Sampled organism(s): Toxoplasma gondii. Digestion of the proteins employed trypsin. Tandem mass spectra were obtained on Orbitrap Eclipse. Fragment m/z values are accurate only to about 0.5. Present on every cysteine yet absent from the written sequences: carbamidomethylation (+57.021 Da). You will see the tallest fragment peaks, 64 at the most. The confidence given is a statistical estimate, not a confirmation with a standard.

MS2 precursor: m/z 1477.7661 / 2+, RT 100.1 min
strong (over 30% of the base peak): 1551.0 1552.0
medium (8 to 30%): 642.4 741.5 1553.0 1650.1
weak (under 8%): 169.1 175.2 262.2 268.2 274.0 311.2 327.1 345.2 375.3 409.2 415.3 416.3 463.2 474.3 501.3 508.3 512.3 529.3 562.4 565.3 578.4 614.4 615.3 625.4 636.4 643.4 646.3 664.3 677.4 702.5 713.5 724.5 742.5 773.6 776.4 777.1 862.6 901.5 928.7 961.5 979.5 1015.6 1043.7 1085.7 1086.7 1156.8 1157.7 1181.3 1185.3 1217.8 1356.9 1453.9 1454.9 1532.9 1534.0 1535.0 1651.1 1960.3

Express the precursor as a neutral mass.
Mass (neutral) 2953.518 Da, computed as (m/z − 1.00728) × 2.

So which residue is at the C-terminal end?
Arginine (R)

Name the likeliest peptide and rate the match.
1) DASAVGYPAVM(+15.99)NLVPPSIAALQAGHVFSR (very strong)

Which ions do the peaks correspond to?
169.1: b2-H2O, 175.2: y1, 262.2: y2, 345.2: b4, 409.2: y3, 501.3: b6, 508.3: y4, 636.4: a7, 664.3: b7, 702.5: y6, 773.6: y7, 901.5: y8, 1085.7: y10, 1156.8: y11, 1157.7: y11+i, 1356.9: y13, 1453.9: y14, 1454.9: y14+i, 1532.9: y15-H2O, 1534.0: y15-NH3, 1535.0: y15-NH3+i, 1551.0: y15, 1552.0: y15+i, 1650.1: y16, 1651.1: y16+i